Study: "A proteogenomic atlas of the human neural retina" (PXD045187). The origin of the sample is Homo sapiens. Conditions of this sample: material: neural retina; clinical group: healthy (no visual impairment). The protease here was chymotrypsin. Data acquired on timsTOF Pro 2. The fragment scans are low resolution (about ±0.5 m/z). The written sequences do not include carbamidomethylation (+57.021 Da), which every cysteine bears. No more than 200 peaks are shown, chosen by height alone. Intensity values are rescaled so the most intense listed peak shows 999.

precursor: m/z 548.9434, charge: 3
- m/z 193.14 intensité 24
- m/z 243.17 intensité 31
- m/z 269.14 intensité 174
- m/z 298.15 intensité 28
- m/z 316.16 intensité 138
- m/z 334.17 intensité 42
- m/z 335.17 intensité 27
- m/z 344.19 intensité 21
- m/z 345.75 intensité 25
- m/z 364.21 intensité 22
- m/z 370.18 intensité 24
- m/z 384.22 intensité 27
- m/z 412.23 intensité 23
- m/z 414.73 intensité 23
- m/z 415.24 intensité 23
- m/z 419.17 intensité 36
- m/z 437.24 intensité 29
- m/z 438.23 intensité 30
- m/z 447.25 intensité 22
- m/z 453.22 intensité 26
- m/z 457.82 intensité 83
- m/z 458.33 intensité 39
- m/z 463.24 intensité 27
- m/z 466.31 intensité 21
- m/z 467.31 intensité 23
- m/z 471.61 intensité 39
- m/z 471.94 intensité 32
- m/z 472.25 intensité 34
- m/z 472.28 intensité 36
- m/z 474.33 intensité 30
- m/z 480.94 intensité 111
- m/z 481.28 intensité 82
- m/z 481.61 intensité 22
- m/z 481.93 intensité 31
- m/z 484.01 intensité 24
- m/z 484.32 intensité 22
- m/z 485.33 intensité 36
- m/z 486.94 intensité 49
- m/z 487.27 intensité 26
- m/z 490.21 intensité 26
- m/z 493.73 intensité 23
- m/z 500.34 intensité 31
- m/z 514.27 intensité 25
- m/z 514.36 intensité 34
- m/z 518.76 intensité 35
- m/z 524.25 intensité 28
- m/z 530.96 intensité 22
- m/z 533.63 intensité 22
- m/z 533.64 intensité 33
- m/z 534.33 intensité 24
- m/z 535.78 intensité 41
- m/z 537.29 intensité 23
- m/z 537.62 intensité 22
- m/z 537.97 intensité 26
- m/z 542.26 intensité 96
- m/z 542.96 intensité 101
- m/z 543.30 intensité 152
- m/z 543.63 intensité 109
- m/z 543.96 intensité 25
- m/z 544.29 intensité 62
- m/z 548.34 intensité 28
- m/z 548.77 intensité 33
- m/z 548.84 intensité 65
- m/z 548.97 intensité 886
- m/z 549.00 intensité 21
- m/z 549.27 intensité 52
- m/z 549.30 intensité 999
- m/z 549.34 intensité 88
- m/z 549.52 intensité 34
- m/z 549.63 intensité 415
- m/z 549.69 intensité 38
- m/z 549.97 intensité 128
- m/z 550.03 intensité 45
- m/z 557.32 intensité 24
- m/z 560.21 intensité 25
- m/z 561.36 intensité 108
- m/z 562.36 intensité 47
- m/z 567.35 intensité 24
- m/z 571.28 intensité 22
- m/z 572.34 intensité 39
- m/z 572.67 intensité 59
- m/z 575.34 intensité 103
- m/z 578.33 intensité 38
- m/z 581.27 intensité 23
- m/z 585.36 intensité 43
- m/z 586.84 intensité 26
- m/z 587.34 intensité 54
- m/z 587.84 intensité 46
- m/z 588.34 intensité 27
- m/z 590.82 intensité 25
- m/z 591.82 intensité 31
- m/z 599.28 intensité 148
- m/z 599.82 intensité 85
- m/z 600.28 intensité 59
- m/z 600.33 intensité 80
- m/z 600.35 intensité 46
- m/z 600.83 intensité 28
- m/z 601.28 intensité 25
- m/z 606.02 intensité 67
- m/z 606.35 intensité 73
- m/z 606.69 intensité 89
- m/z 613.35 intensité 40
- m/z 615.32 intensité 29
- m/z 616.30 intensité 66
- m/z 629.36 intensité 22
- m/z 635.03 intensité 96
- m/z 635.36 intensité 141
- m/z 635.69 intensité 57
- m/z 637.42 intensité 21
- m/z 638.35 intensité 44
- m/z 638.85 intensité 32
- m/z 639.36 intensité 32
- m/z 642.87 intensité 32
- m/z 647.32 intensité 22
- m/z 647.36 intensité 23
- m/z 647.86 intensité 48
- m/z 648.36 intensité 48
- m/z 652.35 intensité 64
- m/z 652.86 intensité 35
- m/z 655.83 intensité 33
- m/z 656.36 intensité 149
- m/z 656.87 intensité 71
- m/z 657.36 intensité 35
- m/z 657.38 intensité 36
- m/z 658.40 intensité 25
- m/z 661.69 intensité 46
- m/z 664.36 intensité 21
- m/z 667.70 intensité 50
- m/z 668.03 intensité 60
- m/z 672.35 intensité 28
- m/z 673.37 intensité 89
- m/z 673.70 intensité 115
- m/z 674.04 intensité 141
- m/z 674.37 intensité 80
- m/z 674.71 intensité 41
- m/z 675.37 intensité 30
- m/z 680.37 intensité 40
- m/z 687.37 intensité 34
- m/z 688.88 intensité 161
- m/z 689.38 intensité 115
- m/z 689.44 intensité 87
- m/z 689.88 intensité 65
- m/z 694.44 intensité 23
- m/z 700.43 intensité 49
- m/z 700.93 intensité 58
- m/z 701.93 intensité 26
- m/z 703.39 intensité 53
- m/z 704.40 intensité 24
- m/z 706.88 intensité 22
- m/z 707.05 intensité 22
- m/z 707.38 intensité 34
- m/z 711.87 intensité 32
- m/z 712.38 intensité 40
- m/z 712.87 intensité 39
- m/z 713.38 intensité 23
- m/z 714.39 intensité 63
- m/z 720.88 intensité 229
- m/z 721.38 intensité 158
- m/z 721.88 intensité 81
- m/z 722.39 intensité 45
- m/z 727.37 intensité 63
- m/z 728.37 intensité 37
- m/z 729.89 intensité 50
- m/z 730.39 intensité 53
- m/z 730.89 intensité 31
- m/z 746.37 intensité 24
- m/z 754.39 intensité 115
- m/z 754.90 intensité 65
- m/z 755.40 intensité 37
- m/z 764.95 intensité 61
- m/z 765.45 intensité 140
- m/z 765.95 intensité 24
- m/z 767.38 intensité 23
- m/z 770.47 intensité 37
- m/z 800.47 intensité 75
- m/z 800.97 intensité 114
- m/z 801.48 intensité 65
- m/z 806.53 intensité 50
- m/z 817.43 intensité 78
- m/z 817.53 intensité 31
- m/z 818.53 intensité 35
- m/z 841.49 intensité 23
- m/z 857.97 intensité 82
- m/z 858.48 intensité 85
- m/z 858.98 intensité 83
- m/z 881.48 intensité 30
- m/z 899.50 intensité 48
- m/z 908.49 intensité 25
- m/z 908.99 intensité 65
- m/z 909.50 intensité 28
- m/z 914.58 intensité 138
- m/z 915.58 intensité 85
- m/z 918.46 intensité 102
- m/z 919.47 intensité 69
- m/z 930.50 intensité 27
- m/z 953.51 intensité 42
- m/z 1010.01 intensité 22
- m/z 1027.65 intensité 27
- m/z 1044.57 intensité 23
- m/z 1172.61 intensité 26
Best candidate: HMTTAGKTNQKLEW (confidence 0.99)
Modifications: none | Chemical formula: C71H113N21O22S | Mass error: -0.4 ppm | Intensity explained: 17% | Protein's organism: Homo sapiens | Observed mass: 1643.808 Da
Assigned peaks: 720.88 is b13(2+) | 269.14 is b2 | 688.88 is y12(2+) | 543.30 is p-H2O(3+) | 656.36 is b12(2+) | 599.28 is b6 | 754.39 is y13(2+) | 575.34 is y4 | 918.46 is y7 | 542.26 is b5 | 599.82 is b11(2+) | 817.43 is y6 | 919.47 is y7 iso1 | 727.37 is b7 | 703.39 is y5 | 587.84 is y10(2+) | 638.35 is y11(2+) | 334.17 is y2 | 535.78 is b10(2+) | 728.37 is b7 iso1 | 471.94 is b9(2+) | 370.18 is b3 | 704.40 is y5 iso1 | 414.73 is b8(2+) | 364.21 is b7(2+) | 447.25 is y3